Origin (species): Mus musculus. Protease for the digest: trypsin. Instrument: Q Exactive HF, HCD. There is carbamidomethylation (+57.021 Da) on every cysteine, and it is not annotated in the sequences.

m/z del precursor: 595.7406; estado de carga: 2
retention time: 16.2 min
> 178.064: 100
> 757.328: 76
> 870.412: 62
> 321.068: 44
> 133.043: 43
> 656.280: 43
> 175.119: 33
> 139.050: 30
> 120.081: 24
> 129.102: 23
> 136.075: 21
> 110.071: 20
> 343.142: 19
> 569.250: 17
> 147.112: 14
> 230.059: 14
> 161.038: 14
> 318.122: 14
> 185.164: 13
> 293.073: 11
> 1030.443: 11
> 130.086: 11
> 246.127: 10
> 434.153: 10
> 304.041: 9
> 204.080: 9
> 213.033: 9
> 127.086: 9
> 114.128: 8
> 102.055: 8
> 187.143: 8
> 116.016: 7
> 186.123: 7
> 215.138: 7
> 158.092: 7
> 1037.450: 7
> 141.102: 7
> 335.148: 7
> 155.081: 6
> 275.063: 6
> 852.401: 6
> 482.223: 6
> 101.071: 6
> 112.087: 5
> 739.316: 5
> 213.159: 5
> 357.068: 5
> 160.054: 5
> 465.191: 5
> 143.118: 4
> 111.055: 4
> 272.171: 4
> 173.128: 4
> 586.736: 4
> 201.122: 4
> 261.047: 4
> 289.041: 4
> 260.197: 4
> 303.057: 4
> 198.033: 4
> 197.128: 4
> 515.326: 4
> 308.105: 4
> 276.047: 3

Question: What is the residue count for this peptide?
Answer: Number of residues: 9.

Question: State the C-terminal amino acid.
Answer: The residue is arginine (R).

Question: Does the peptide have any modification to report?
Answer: No, none to report.

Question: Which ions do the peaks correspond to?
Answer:
m/z 175.119: y1+ +R
m/z 335.148: y2+ +C
m/z 569.250: y4+ +SF
m/z 656.280: y5+ +S
m/z 757.328: y6+ +T
m/z 870.412: y7+ +L
m/z 1030.443: y8+ +C
m/z 321.068: b2+ +CC
m/z 434.153: b3+ +L
m/z 158.092: y1-NH3+
m/z 318.122: y2-NH3+
m/z 465.191: y3-NH3+
m/z 739.316: y6-H2O+
m/z 852.401: y7-H2O+
m/z 303.057: b2-H2O+
m/z 133.043: a1+
m/z 293.073: a2+
m/z 586.736: p-H2O++
m/z 187.143: int LT-CO
m/z 197.128: int LT-H2O
m/z 215.138: int LT
m/z 308.105: int FC
m/z 112.087: imm. R-NH3
m/z 120.081: imm. F

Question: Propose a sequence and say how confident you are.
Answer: CCLTSSFCR (very high)

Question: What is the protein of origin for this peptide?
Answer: NACHT, LRR and PYD domains-containing protein 3 (Nlrp3, Q8R4B8), residues 720 to 728.

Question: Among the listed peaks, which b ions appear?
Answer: b2 and b3.

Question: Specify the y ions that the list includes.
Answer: y1, y2, y4, y5, y6, y7 and y8.

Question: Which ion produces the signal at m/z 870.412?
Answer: At m/z 870.412: y7+, corresponding to the last 7 residues (LTSSFCR), charge 1+.